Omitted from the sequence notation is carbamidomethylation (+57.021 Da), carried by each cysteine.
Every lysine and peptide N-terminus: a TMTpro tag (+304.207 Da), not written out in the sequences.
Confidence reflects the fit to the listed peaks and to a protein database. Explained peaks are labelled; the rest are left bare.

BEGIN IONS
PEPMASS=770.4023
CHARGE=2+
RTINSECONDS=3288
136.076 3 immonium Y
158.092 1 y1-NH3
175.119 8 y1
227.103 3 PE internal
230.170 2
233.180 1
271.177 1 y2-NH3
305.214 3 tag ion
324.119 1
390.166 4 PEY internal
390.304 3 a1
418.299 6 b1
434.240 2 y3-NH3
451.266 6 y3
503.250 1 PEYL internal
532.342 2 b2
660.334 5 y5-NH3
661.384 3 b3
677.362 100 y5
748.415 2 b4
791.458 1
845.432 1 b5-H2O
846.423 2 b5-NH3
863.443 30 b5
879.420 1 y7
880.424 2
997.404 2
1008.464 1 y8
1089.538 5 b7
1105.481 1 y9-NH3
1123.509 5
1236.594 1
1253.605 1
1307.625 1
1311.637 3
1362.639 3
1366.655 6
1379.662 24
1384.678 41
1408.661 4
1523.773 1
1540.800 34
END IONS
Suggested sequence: INESDPEYLR
How sure: 99%
Calculated mass: 1538.7901 Da
Precursor error: -0.1 ppm
Explained intensity: 59%
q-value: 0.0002
Protein: Gamma-adducin (Add3, Q62847)
Protein positions: 28-37
Organism: Rattus norvegicus
Observed mass: 1538.790 Da

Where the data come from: The sample was sourced from Rattus norvegicus. Experimental condition: material: hippocampus; time: young adult (8 weeks old at start); tmt mix: ethanol gavage and water gavage rats; fraction: 12. Digestion was done with trypsin. The spectra were recorded on Q Exactive HF.